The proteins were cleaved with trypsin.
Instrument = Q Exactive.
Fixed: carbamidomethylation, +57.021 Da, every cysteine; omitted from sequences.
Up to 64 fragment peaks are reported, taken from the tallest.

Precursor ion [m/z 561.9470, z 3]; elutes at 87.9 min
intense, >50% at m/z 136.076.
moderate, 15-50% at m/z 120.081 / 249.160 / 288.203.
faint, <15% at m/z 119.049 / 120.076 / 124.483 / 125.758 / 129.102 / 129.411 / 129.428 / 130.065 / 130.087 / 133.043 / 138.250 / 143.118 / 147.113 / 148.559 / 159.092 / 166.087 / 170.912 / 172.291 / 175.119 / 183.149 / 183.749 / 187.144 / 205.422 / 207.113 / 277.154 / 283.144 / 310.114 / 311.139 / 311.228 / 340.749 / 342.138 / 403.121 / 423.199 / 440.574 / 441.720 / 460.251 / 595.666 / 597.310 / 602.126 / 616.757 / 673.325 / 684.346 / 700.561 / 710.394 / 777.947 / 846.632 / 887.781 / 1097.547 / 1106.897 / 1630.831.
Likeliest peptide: YLYFSNWLHGDIR [99%]
Modified residues: none
Elemental formula: C81H110N20O20
Theoretical neutral mass: 1682.8205 Da
Mass error: -0.8 ppm
Explained intensity: 76%
Bonds covered: 7 of 12
Precursor neutral mass: 1682.819 Da
What each peak is: y1 at 175.119 | y2 at 288.203 | y4 at 460.251 | y5 at 597.310 | y6 at 710.394 | y9 at 1097.547 | b2 at 277.154 | a2 at 249.160 | int(YF-CO) at 283.144 | int(HGD) at 310.114 | int(YF) at 311.139 | int(LHGD) at 423.199 | imm(F) at 120.081 | imm(Y) at 136.076 | imm(W) at 159.092